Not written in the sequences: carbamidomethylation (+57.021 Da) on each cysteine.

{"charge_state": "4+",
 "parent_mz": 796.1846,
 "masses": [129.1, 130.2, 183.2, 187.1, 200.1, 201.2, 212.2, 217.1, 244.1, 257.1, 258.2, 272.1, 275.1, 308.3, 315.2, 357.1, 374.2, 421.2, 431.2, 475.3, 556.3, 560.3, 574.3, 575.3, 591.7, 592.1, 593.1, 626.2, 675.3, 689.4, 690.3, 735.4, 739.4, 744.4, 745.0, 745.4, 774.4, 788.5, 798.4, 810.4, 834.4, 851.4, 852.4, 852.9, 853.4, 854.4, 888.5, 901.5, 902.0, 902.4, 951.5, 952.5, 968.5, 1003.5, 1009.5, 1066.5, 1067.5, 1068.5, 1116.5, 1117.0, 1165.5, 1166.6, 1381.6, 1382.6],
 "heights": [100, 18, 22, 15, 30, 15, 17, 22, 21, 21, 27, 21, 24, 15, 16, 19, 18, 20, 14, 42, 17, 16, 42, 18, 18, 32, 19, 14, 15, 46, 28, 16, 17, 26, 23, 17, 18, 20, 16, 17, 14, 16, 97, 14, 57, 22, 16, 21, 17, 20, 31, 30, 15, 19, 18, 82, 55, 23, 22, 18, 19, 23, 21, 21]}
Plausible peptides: {"AKDGALLEGIHFKPPLISEVDVYDVTVQK": 0.99}
Modifications: none | Chemical formula: C146H233N35O44 | Precursor error: +0.7 ppm | Intensity explained: 53% | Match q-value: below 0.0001 | Protein's organism: Trichodesmium erythraeum
Fragment assignments: 129.1 [y1-H2O], 200.1 [b2], 257.1 [y2-H2O], 258.2 [y2-NH3], 275.1 [y2], 315.2 [b3], 357.1 [y3-NH3], 374.2 [y3], 475.3 [y4], 556.3 [b6], 574.3 [y5], 575.3 [y5 isotope], 689.4 [y6], 739.4 [b14++], 798.4 [b8], 834.4 [y7-H2O], 852.4 [y7], 852.9 [y15++], 902.0 [y16++], 951.5 [y8], 968.5 [b10], 1066.5 [y9], 1067.5 [y9 isotope], 1116.5 [b21++], 1165.5 [y10], 1381.6 [y12], 1382.6 [y12 isotope]

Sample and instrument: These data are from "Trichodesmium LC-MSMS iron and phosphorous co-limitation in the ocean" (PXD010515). The material is from Trichodesmium erythraeum IMS101. Experimental condition: strain: IMS101. The enzyme used for digestion was trypsin. MS instrument: Orbitrap Fusion. Fragment tolerance: 0.5 m/z.